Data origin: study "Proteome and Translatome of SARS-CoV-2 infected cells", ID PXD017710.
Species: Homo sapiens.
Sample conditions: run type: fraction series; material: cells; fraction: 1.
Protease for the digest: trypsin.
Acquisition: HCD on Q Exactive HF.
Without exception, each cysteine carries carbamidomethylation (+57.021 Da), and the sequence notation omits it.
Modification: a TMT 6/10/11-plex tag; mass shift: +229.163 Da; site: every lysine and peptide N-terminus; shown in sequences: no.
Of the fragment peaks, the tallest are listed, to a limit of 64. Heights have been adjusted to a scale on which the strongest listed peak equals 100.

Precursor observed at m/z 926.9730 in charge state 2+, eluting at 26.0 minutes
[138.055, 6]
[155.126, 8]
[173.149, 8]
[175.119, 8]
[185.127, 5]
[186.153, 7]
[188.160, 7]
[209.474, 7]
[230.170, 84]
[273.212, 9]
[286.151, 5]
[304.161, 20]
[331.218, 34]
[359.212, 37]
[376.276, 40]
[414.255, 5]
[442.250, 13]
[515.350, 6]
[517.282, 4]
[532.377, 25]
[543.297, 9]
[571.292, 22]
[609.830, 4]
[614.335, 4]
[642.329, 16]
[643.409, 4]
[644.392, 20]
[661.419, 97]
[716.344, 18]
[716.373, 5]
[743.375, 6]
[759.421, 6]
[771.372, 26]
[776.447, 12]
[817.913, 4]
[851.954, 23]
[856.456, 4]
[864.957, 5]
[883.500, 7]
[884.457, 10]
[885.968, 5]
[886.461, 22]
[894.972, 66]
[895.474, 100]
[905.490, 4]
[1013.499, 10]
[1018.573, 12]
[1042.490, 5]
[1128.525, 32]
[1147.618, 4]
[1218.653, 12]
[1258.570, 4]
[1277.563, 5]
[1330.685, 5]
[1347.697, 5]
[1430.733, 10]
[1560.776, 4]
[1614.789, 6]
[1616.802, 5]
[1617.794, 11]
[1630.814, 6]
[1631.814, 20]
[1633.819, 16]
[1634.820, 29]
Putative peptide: EM[Oxidation]EAELEDERK
P(correct): 99%
Mods: oxidation on M2; Molecular formula: C71[13C]8H131N17[15N]2O29S; Precursor error: +1.3 ppm; Explained intensity: 68%; Bond coverage: 10 of 10; From protein: Myosin-9 (MYH9, P35579); Taxon: Homo sapiens; Measured neutral mass: 1851.931 Da
Peak assignments:
895.474: prec-CH4SO²⁺+i
661.419: y3
230.170: intact tag
894.972: prec-CH4SO²⁺
376.276: y1
359.212: b1
331.218: a1
1128.525: b8-CH4SO
771.372: b5-CH4SO
532.377: y2
571.292: b3-CH4SO
644.392: y3-NH3
642.329: b4-CH4SO
442.250: b2-CH4SO
776.447: y4
1218.653: y8
1018.573: y6
884.457: b6-CH4SO
1430.733: y10-CH4SO
1013.499: b7-CH4SO
515.350: y2-NH3
759.421: y4-NH3
1347.697: y9
643.409: y3-H2O
905.490: y5
1147.618: y7
609.830: y8²⁺